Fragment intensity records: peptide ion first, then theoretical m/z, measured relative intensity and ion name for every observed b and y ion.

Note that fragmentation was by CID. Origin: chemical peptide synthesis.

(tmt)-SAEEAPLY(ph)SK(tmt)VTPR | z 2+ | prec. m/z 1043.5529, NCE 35
(317.2022 : 6) = b(1)
(373.2194 : 8) = y(3)
(388.2393 : 12) = b(2)
(472.2878 : 4) = y(4)
(517.2819 : 42) = b(3)
(636.8494 : 1) = y(8)++
(646.3245 : 97) = b(4)
(685.3757 : 6) = y(9)++
(717.3616 : 82) = b(5)
(720.8943 : 6) = y(10)++
(785.4156 : 3) = y(11)++
(807.9127 : 5) = b(10)++
(814.4144 : 5) = b(6)
(829.5457 : 10) = y(5)
(849.9369 : 1) = y(12)++
(857.4469 : 3) = b(11)++
(885.4554 : 12) = y(13)++
(907.9707 : 6) = b(12)++
(916.5778 : 38) = y(6)
(927.4985 : 13) = b(7)
(956.4971 : 11) = b(13)++
(1159.6074 : 13) = y(7)
(1170.5282 : 6) = b(8)
(1272.6914 : 19) = y(8)
(1369.7443 : 100) = y(9)
(1440.7814 : 54) = y(10)
(1569.8240 : 6) = y(11)
(1614.8181 : 5) = b(10)
(1698.8666 : 7) = y(12)
(1713.8865 : 14) = b(11)
(1769.9037 : 4) = y(13)
(1814.9342 : 5) = b(12)
(1911.9869 : 3) = b(13)

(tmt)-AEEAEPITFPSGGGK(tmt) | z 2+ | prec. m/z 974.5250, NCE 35
(301.2073 : 3) = b(1)
(376.2757 : 3) = y(1)
(430.2499 : 12) = b(2)
(433.2972 : 3) = y(2)
(490.3187 : 3) = y(3)
(547.3401 : 7) = y(4)
(559.2925 : 27) = b(3)
(630.3297 : 30) = b(4)
(634.3721 : 4) = y(5)
(695.3824 : 1) = y(12)++
(731.4249 : 100) = y(6)
(759.3722 : 92) = b(5)
(759.9037 : 21) = y(13)++
(856.4250 : 15) = b(6)
(878.4933 : 26) = y(7)
(979.5410 : 9) = y(8)
(1070.5568 : 12) = b(8)
(1092.6251 : 4) = y(9)
(1189.6779 : 91) = y(10)
(1217.6251 : 15) = b(9)
(1318.7205 : 8) = y(11)
(1389.7576 : 10) = y(12)
(1401.7100 : 1) = b(11)
(1518.8002 : 4) = y(13)
(1572.7743 : 1) = b(14)
(1647.8428 : 3) = y(14)

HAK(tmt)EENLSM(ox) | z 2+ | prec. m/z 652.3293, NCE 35
(209.1033 : 4) = b(2)
(253.0853 : 7) = y(2)
(348.2055 : 3) = b(4)++
(366.1693 : 3) = y(3)
(412.7268 : 4) = b(5)++
(469.7483 : 16) = b(6)++
(480.2122 : 3) = y(4)
(526.2903 : 76) = b(7)++
(548.2813 : 5) = y(7)++
(566.3612 : 6) = b(3)
(569.8063 : 100) = b(8)++
(583.7999 : 4) = y(8)++
(609.2549 : 3) = y(5)
(695.4038 : 5) = b(4)
(738.2974 : 2) = y(6)
(824.4464 : 10) = b(5)
(938.4893 : 6) = b(6)
(1051.5734 : 7) = b(7)
(1095.5553 : 10) = y(7)
(1138.6053 : 2) = b(8)
(1166.5924 : 3) = y(8)

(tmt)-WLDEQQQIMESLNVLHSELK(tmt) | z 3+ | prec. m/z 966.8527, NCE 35
(376.2757 : 40) = y(1)
(416.2495 : 8) = b(1)
(421.7503 : 6) = y(5)++
(478.2923 : 4) = y(6)++
(489.3598 : 22) = y(2)
(527.8265 : 6) = y(7)++
(529.3336 : 42) = b(2)
(584.8480 : 3) = y(8)++
(618.4024 : 21) = y(3)
(641.3900 : 10) = y(9)++
(644.3605 : 29) = b(3)
(684.9061 : 1) = y(10)++
(705.4344 : 53) = y(4)
(749.4274 : 4) = y(11)++
(773.4031 : 18) = b(4)
(814.9476 : 15) = y(12)++
(842.4933 : 63) = y(5)
(871.4896 : 9) = y(13)++
(901.4617 : 37) = b(5)
(935.5189 : 100) = y(14)++
(955.5774 : 40) = y(6)
(999.5482 : 6) = y(15)++
(1029.5203 : 17) = b(6)
(1054.6458 : 15) = y(7)
(1063.5775 : 8) = y(16)++
(1097.5619 : 27) = b(16)++
(1128.0988 : 26) = y(17)++
(1141.0779 : 15) = b(17)++
(1157.5789 : 24) = b(7)
(1168.6887 : 21) = y(8)
(1185.6123 : 12) = y(18)++
(1205.5991 : 21) = b(18)++
(1242.1543 : 14) = y(19)++
(1262.1412 : 23) = b(19)++
(1270.6630 : 38) = b(8)
(1281.7728 : 6) = y(9)
(1368.8048 : 9) = y(10)
(1401.7034 : 10) = b(9)
(1497.8474 : 5) = y(11)
(1530.7460 : 13) = b(10)
(1617.7781 : 4) = b(11)
(1628.8879 : 5) = y(12)
(1730.8621 : 3) = b(12)
(1741.9719 : 3) = y(13)
(1844.9050 : 3) = b(13)
(1943.9734 : 4) = b(14)

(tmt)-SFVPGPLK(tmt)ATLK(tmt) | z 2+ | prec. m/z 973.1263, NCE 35
(317.2022 : 8) = b(1)
(376.2757 : 6) = y(1)
(464.2707 : 33) = b(2)
(489.3598 : 3) = y(2)
(563.3391 : 44) = b(3)
(590.4075 : 4) = y(3)
(614.9233 : 4) = y(7)++
(642.9077 : 2) = b(8)++
(643.4340 : 5) = y(8)++
(660.3918 : 1) = b(4)
(661.4446 : 8) = y(4)
(678.4262 : 2) = b(9)++
(691.9604 : 66) = y(9)++
(717.4133 : 3) = b(5)
(728.9500 : 4) = b(10)++
(741.4946 : 8) = y(10)++
(785.4921 : 5) = b(11)++
(814.4661 : 3) = b(6)
(927.5501 : 2) = b(7)
(1018.7025 : 5) = y(5)
(1228.8394 : 10) = y(7)
(1284.8080 : 5) = b(8)
(1285.8608 : 9) = y(8)
(1355.8451 : 2) = b(9)
(1382.9136 : 100) = y(9)
(1456.8928 : 2) = b(10)
(1481.9819 : 5) = y(10)
(1569.9769 : 3) = b(11)
(1629.0504 : 2) = y(11)

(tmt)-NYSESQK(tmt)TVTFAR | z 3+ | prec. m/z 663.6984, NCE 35
(344.2131 : 16) = b(1)
(393.2245 : 12) = y(3)
(494.2722 : 14) = y(4)
(507.2765 : 20) = b(2)
(526.3267 : 10) = y(7)++
(590.3560 : 18) = y(8)++
(593.3406 : 14) = y(5)
(594.3085 : 14) = b(3)
(633.8720 : 96) = y(9)++
(648.3535 : 53) = b(7)++
(694.3882 : 14) = y(6)
(698.3933 : 31) = y(10)++
(698.8773 : 33) = b(8)++
(723.3511 : 47) = b(4)
(741.9093 : 43) = y(11)++
(748.4115 : 39) = b(9)++
(798.9353 : 73) = b(10)++
(810.3831 : 10) = b(5)
(823.4410 : 49) = y(12)++
(872.4695 : 69) = b(11)++
(907.9881 : 100) = b(12)++
(938.4417 : 6) = b(6)
(1051.6461 : 4) = y(7)
(1266.7367 : 2) = y(9)